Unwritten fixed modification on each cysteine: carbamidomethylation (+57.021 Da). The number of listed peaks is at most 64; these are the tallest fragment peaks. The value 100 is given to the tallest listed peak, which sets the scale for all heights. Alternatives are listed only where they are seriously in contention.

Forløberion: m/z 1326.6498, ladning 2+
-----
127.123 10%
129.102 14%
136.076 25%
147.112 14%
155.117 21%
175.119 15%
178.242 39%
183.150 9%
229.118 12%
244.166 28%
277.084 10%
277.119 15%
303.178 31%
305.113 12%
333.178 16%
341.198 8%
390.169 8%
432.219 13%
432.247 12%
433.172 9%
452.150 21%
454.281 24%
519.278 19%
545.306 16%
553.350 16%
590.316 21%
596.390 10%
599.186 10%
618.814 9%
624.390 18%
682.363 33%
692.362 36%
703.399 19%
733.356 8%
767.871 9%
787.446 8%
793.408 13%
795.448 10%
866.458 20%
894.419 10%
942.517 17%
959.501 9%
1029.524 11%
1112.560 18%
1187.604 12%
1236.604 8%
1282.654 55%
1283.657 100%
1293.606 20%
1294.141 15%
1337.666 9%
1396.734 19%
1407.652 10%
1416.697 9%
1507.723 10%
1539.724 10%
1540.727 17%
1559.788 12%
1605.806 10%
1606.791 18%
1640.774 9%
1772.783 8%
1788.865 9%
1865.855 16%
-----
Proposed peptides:
1. [Delta:H(2)C(2)]-KWIVAYGDNYTQSAYYLASVADK, 65%
2. other, 35%
Precursor neutral mass: 2651.285 Da
Labelled peaks: 127.12 -> a1, 129.10 -> y1-18, 136.08 -> Imm-Y, 147.11 -> y1, 155.12 -> b1, 333.18 -> y3, 341.20 -> b2, 432.25 -> y4, 454.28 -> b3, 519.28 -> y5, 553.35 -> b4, 590.32 -> y6, 596.39 -> a5, 624.39 -> b5, 703.40 -> y7, 733.36 -> b12^2+, 767.87 -> b13-18^2+, 787.45 -> b6, 866.46 -> y8, 959.50 -> b8, 1029.52 -> y9, 1187.60 -> y11, 1236.60 -> b10, 1337.67 -> b11, 1416.70 -> y13, 1865.86 -> y17

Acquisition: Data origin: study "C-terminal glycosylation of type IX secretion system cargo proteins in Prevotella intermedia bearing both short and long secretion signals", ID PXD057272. Derived from Prevotella intermedia ATCC 25611 = DSM 20706. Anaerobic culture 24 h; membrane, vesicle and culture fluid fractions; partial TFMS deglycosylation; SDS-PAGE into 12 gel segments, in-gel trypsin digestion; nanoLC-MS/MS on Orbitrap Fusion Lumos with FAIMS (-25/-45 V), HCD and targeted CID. Sample conditions: strain: ATCC 25611; medium: brain-heart infusion and tryptic soy broth with hemin, vitamin K and cysteine; time: 24 h growth. Digest: trypsin. Data were collected on Orbitrap Fusion Lumos.